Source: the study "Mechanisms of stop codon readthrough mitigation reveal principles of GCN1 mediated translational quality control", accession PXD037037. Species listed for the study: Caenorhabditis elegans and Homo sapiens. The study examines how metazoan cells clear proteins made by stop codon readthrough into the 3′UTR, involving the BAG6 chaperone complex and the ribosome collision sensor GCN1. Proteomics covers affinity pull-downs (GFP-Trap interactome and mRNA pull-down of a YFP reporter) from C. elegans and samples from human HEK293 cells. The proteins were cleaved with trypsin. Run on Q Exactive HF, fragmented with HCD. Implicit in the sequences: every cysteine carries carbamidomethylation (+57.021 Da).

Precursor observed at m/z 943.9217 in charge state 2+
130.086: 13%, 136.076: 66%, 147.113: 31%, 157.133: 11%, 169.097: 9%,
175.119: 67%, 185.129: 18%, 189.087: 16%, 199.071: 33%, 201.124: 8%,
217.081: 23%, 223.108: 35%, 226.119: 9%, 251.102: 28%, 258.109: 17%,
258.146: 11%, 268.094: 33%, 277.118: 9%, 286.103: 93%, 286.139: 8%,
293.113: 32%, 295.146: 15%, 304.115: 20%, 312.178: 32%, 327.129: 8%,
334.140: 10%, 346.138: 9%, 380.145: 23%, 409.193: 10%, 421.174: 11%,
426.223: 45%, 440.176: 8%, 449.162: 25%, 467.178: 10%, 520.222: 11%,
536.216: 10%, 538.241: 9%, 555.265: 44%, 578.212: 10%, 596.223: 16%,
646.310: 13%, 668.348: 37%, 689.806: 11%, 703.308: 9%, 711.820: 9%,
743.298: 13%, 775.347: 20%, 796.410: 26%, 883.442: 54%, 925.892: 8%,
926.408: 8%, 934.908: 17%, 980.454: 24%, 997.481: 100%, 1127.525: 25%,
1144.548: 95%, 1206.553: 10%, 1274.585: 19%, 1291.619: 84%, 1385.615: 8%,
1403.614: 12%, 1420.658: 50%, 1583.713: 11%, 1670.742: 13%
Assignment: DTSYEFFNSQIENHR
Match confidence: very high, 99%
PTMs: none; Elemental formula: C82H115N23O29; Monoisotopic mass: 1885.8231 Da; Mass error: +3.0 ppm; Explained intensity: 80%; Cleavages seen: 13 of 14; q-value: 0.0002
Peak assignments:
y8+: 997.481
y9+: 1144.548
b3-H2O+: 286.103
y10+: 1291.619
y1+: 175.119
imm. Y: 136.076
y7+: 883.442
y11+: 1420.658
y3+: 426.223
y4+: 555.265
y5+: 668.348
internal SY-CO: 223.108
b2-H2O+: 199.071
y2+: 312.178
internal YE: 293.113
internal SY: 251.102
y6+: 796.410
y9-NH3+: 1127.525
b4-H2O+: 449.162
y8-NH3+: 980.454
internal SYE: 380.145
b2+: 217.081
b3+: 304.115
y10-NH3+: 1274.585
p-H2O++: 934.908
a2+: 189.087
b5+: 596.223
y2-NH3+: 295.146
b6+: 743.298
y13+: 1670.742
y10++: 646.310
y11-NH3+: 1403.614
y12+: 1583.713
b5-H2O+: 578.212
y3-NH3+: 409.193
b4+: 467.178
internal EF: 277.118
y4-NH3+: 538.241